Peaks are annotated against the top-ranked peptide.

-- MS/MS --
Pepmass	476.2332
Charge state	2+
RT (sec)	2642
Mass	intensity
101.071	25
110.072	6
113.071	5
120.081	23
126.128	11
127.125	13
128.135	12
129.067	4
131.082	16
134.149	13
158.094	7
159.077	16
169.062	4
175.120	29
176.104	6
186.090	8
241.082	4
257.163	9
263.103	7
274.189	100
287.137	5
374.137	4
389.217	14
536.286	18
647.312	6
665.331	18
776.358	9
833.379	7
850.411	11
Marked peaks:
y1: 175.120
y2: 274.189
y3: 389.217
y4: 536.286
y5: 665.331
y7: 850.411
b2: 159.077
b3: 287.137
y1-NH3: 158.094
y2-NH3: 257.163
y5-H2O: 647.312
y6-NH3: 776.358
y7-NH3: 833.379
a2: 131.082
internal-GQ: 186.090
internal-FD: 263.103
imm Q: 101.071
imm F: 120.081
Proposed sequence: TGQEFDVR
Certainty: almost certain, 99%
Elemental formula: C40H62N12O15
Precursor error: +6.4 ppm
Explained intensity: 80%
Protein's organism: Mus musculus
Measured neutral mass: 950.452 Da
Peptide ends: one end was not made by the enzyme
Order taken from the database: none

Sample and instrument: The sample was taken from Mus musculus. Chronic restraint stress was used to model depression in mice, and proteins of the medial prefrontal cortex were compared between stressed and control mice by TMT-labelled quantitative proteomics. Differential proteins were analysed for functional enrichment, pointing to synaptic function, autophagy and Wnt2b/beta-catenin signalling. The sample: material: medial prefrontal cortex. The digest was prepared with trypsin. Instrument of acquisition: Orbitrap Fusion Lumos.